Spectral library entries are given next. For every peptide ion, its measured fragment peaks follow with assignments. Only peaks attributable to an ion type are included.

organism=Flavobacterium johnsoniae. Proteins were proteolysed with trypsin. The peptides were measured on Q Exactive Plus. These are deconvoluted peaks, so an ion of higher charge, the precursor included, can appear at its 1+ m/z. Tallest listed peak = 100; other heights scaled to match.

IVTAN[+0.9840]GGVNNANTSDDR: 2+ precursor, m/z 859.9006
> m/z: 145.097 | I: 6 [internal TA-CO]
> m/z: 173.092 | I: 7 [internal TA]
> m/z: 175.119 | I: 12 [y1]
> m/z: 185.165 | I: 48 [a2]
> m/z: 201.123 | I: 4 [internal VT]
> m/z: 213.159 | I: 39 [b2]
> m/z: 288.118 | I: 4 [internal TAN[+0.9840]]
> m/z: 290.145 | I: 26 [y2]
> m/z: 296.196 | I: 20 [b3-H2O]
> m/z: 314.206 | I: 23 [b3]
> m/z: 329.145 | I: 3 [internal N[+0.9840]GGV]
> m/z: 367.234 | I: 13 [b4-H2O]
> m/z: 405.172 | I: 5 [y3]
> m/z: 492.205 | I: 13 [y4]
> m/z: 593.250 | I: 16 [y5]
> m/z: 610.267 | I: 4 [y12++]
> m/z: 707.294 | I: 27 [y6]
> m/z: 778.330 | I: 21 [y7]
> m/z: 794.848 | I: 3 [y16-NH3++]
> m/z: 892.375 | I: 27 [y8]
> m/z: 989.389 | I: 9 [y9-NH3]
> m/z: 1006.415 | I: 68 [y9]
> m/z: 1105.487 | I: 8 [y10]
> m/z: 1162.501 | I: 27 [y11]
> m/z: 1219.526 | I: 42 [y12]
> m/z: 1316.536 | I: 13 [y13-H2O]
> m/z: 1334.555 | I: 100 [y13]
> m/z: 1387.575 | I: 5 [y14-H2O]
> m/z: 1405.593 | I: 47 [y14]
> m/z: 1488.627 | I: 19 [y15-H2O]
> m/z: 1506.639 | I: 67 [y15]
Estimated probability: 99%

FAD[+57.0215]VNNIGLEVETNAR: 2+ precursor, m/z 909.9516
> m/z: 175.119 | I: 5 [y1]
> m/z: 219.112 | I: 6 [b2]
> m/z: 300.155 | I: 6 [internal GLE]
> m/z: 391.161 | I: 45 [b3]
> m/z: 461.248 | I: 9 [y4]
> m/z: 590.287 | I: 9 [y5]
> m/z: 689.356 | I: 19 [y6]
> m/z: 701.285 | I: 5 [b6-NH3]
> m/z: 814.376 | I: 6 [b7-NH3]
> m/z: 818.400 | I: 16 [y7]
> m/z: 831.396 | I: 5 [b7]
> m/z: 901.426 | I: 5 [precursor-NH3++]
> m/z: 931.486 | I: 12 [y8]
> m/z: 988.505 | I: 100 [y9]
> m/z: 1101.596 | I: 14 [y10]
> m/z: 1215.636 | I: 15 [y11]
> m/z: 1312.657 | I: 7 [y12-NH3]
> m/z: 1329.673 | I: 42 [y12]
> m/z: 1428.753 | I: 7 [y13]
Estimated probability: 90%